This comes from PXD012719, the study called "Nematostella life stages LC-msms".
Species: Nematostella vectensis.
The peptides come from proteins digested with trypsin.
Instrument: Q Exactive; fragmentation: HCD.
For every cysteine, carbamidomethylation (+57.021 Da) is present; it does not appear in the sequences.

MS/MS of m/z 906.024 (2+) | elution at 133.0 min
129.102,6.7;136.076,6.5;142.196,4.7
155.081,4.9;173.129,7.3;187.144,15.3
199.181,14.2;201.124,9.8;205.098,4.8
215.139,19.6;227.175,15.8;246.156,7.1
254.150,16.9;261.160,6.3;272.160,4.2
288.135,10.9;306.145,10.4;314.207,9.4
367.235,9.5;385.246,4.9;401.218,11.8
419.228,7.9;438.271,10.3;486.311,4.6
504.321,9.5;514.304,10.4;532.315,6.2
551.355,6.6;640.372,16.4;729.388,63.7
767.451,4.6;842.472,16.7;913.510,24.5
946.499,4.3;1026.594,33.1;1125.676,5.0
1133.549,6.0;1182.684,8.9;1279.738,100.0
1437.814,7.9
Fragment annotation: {"y2": 246.156, "y7": 729.388, "y8": 842.472, "y9": 913.510, "y10": 1026.594, "y12": 1182.684, "y13": 1279.738, "y13(2+)": 640.372, "y15": 1437.814, "b2": 227.175, "b5": 532.315, "b5-18": 514.304, "b8-18": 767.451, "a2": 199.181, "a5": 504.321, "int. PG": 155.081, "int. LS-28": 173.129, "int. LS": 201.124, "int. FG": 205.098, "int. PGV": 254.150, "int. LF": 261.160, "int. FGT-18": 288.135, "int. FGT": 306.145, "int. PGVL": 367.235, "int. LFGT": 419.228, "int. PGVLA": 438.271, "int. PGVLAL": 551.355}
Sequence: LLFGTPGVLALPGLSEAR
Estimated confidence: 99%
PTMs: none
Elemental formula: C84H139N21O23
Share of listed intensity explained: 81%
Cleavages seen: 9 of 17
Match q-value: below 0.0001
Source protein: Fibronectin type-III domain-containing protein (NEMVEDRAFT_v1g242265, A7S1W3)
Protein positions: 5876-5893
Species: Nematostella vectensis
Measured neutral mass: 1810.033 Da
Order taken from the database: G4-T5, G7-V8, P12-E16, A17-R18